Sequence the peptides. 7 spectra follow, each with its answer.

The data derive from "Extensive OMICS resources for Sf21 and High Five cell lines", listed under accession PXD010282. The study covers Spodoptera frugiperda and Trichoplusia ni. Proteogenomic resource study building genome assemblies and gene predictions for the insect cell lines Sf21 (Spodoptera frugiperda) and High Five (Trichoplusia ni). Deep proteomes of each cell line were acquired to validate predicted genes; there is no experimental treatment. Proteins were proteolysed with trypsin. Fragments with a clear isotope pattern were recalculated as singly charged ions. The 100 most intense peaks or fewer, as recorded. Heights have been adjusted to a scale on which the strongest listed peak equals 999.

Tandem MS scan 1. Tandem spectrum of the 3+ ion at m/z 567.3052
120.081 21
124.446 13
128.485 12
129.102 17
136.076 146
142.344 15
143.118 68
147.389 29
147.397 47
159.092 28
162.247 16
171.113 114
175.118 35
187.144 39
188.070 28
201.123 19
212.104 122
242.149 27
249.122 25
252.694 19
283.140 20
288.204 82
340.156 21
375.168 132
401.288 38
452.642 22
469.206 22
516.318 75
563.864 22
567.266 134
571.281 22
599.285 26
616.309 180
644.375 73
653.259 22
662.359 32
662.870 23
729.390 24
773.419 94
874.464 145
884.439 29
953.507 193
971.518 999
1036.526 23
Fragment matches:
971.52,y8+
953.51,y8-H2O+
616.31,b6+
136.08,imm Y
874.46,y7+
375.17,int(PNY)
212.10,int(PN)
171.11,b2+
773.42,y6+
288.20,y2+
516.32,y4+
644.38,y5+
143.12,a2+
401.29,y3+
175.12,y1+
242.15,b3+
599.29,b6-NH3+
729.39,b7+
283.14,int(APN)
Likeliest peptide: VAAPNYLPTEQDILR
Assignment confidence: firm, 99%
Alternative assignments: none
Matched intensity: 79% | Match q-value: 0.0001 | Residues the ladder does not order: V1-A2, P4-Y6

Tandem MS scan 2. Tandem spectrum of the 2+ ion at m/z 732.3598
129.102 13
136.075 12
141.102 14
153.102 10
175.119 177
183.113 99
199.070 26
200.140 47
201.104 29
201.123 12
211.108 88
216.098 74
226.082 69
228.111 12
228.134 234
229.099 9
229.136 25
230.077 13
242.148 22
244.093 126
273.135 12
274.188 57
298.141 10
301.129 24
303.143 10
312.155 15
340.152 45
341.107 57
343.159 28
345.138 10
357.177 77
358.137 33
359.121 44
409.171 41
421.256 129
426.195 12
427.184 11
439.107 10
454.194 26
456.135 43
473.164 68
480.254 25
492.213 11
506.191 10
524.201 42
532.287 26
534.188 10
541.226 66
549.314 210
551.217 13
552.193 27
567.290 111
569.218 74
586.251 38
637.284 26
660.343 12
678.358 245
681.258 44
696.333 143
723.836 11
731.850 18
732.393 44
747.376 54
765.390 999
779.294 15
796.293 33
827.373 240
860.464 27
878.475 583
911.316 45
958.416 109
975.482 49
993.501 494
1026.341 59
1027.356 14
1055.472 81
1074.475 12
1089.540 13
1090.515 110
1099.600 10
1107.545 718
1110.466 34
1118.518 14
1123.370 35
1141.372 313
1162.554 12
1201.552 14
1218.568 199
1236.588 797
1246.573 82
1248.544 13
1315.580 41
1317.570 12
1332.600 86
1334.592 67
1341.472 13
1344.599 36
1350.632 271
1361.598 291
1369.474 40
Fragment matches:
765.39,y6+
1236.59,y10+
1107.55,y9+
878.48,y7+
993.50,y8+
1350.63,y11+
678.36,y5+
228.13,b2+
549.31,y4+
1218.57,y10-H2O+
175.12,y1+
421.26,y3+
244.09,int(NE)
1090.52,y9-NH3+
183.11,int(LS-H2O)
211.11,b2-NH3+
357.18,b3+
569.22,b5-NH3+
216.10,int(NE-CO)
226.08,int(NE-H2O)
473.16,int(NEND)
341.11,int(END-H2O)
274.19,y2+
747.38,y6-H2O+
975.48,y8-H2O+
200.14,a2+
340.15,b3-NH3+
359.12,int(END)
586.25,b5+
358.14,int(NEN)
343.16,int(NDL)
860.46,y7-H2O+
532.29,y4-NH3+
454.19,b4-NH3+
229.14,b2+ 13C
230.08,int(ND)
1089.54,y9-H2O+
201.12,int(LS)
660.34,y5-H2O+
492.21,int(SEQF)
345.14,int(SEQ)
Likeliest peptide: INENDLSEQFVR
Assignment confidence: firm, 99%
Alternative assignments: none
Matched intensity: 71% | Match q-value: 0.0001 | Residues the ladder does not order: none

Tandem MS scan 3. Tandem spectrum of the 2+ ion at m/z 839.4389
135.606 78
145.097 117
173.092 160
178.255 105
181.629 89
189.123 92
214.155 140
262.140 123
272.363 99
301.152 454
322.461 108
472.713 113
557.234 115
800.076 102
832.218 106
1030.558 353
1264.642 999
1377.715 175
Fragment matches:
1264.64,y11+
301.15,b3+
1377.72,y12+
173.09,b2+
262.14,y2+
145.10,a2+
Likeliest peptide: TAQISFDQLLAEVDK
Assignment confidence: good, 90%
Alternative assignments: none
Matched intensity: 57% | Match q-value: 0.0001 | Residues the ladder does not order: T1-A2, S5-V13, D14-K15

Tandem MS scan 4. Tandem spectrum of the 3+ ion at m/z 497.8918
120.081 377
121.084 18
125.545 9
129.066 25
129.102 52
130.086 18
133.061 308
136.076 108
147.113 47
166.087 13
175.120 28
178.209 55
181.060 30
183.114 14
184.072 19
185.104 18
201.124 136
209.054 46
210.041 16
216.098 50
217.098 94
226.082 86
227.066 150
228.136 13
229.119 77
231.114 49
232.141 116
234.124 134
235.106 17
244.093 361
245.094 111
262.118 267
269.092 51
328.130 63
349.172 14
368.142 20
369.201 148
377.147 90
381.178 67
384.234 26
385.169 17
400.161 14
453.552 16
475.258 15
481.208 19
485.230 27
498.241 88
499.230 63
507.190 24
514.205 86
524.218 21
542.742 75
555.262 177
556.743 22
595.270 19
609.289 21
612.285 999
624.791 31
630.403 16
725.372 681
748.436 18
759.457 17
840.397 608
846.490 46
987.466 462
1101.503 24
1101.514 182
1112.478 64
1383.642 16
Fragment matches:
612.29,y6+
725.37,y7+
840.40,y8+
987.47,y9+
120.08,imm F
244.09,b2+
262.12,int(FN)
555.26,y5+
227.07,b2-NH3+
369.20,y3+
201.12,int(DL-CO)
234.12,int(FN-CO)
232.14,y2+
245.09,b2+ 13C
377.15,int(NFD)
226.08,b2-H2O+
229.12,int(DL)
542.74,y10-NH3++
216.10,a2+
624.79,y11++
175.12,y1+
485.23,y9-H2O++
1101.50,y10+
524.22,int(FNFD)
185.10,y3++
121.08,imm F 13C
228.14,int(LGG)
Likeliest peptide: DQFNFDLGGEHGR
Assignment confidence: firm, 99%
Alternative assignments: none
Matched intensity: 73% | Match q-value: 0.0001 | Residues the ladder does not order: D1-Q2, G9-E10

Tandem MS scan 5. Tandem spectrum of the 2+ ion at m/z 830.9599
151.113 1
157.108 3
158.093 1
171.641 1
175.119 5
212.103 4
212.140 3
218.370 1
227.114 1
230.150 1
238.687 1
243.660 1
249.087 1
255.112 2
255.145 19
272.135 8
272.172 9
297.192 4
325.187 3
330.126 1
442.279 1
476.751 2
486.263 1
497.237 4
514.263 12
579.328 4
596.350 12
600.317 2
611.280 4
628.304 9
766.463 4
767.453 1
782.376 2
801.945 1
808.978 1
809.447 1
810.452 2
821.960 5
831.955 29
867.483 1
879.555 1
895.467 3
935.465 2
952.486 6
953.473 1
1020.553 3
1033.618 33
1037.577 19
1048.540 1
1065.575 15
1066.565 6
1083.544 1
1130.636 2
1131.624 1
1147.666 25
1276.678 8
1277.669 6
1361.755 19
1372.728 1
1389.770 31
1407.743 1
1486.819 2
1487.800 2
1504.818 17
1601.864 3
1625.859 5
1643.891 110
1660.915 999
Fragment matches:
1660.92,prec+
1033.62,y11+
1147.67,y12+
1037.58,a10+
255.15,y2-NH3+
1504.82,y15+
1065.58,b10+
514.26,b4+
596.35,y6+
272.17,y2+
628.30,b5+
1276.68,b13+
272.14,b2+
952.49,b9+
175.12,y1+
821.96,prec-H2O++
766.46,y8+
611.28,b5-NH3+
579.33,y6-NH3+
497.24,b4-NH3+
157.11,y1-H2O+
895.47,b8+
255.11,b2-NH3+
1487.80,y15-NH3+
1130.64,y12-NH3+
935.47,b9-NH3+
782.38,b7+
476.75,b9++
1486.82,b15+
1048.54,b10-NH3+
1372.73,b14-NH3+
442.28,y4+
158.09,y1-NH3+
Likeliest peptide: RDLENPGLGIPGGLPR
Assignment confidence: good, 90%
Alternative assignments: none
Matched intensity: 83% | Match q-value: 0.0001 | Residues the ladder does not order: L3-E4, P6-G7, P11-G12

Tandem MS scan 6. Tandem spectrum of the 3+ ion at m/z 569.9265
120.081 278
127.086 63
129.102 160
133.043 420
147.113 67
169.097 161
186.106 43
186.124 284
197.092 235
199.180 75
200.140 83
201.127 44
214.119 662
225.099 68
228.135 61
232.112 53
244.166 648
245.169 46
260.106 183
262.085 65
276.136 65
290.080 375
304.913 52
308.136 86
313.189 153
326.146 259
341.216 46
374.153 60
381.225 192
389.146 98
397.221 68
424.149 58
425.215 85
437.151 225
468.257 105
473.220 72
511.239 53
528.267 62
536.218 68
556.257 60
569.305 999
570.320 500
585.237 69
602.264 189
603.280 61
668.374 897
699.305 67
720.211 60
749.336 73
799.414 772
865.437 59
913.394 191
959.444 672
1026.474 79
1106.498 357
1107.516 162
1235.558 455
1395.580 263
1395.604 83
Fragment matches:
668.37,y6+
799.41,y7+
959.44,y8+
214.12,b2+
244.17,y2+
1235.56,y10+
133.04,imm C(cam)
290.08,int(C(cam)E)
186.12,a2+
120.08,imm F
1395.58,y11+
326.15,int(TSH)
197.09,b2-NH3+
437.15,int(C(cam)EF)
381.23,y3+
602.26,b5+
260.11,int(VC(cam))
129.10,y1-H2O+
313.19,b3+
468.26,y4+
389.15,int(VC(cam)E)
308.14,int(TSH-H2O)
425.22,int(VTSH)
749.34,b6+
473.22,b4+
585.24,b5-NH3+
225.10,int(SH)
536.22,int(VC(cam)EF)
147.11,y1+
262.09,int(C(cam)E-CO)
374.15,int(NVC(cam))
232.11,int(VC(cam)-CO)
245.17,y2+ 13C
Likeliest peptide: VNVC(cam)EFC(cam)MVTSHPK
Assignment confidence: firm, 99%
Alternative assignments: none
Matched intensity: 70% | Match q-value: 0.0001 | Residues the ladder does not order: V1-N2, V9-T10

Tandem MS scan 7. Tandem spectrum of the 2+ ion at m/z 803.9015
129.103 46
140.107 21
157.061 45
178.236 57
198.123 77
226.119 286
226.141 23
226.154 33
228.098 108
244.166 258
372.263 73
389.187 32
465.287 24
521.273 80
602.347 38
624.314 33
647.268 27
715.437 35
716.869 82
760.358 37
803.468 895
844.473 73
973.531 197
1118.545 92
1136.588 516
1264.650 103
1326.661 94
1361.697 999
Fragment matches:
1361.70,y11+
1136.59,y9+
226.12,int(PQ)
244.17,y2+
973.53,y8+
228.10,b3-H2O+
1264.65,y10+
716.87,y12++
198.12,int(PQ-CO)
844.47,y7+
372.26,y3+
129.10,y1-H2O+
157.06,b2-H2O+
602.35,y5+
760.36,int(PQYEEL)
715.44,y6+
226.15,y2-H2O+
624.31,y10-NH3++
647.27,int(PQYEE)
Likeliest peptide: SSAPQYEELTEKPK
Assignment confidence: firm, 99%
Alternative assignments: none
Matched intensity: 70% | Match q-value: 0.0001 | Residues the ladder does not order: T10-E11, P13-K14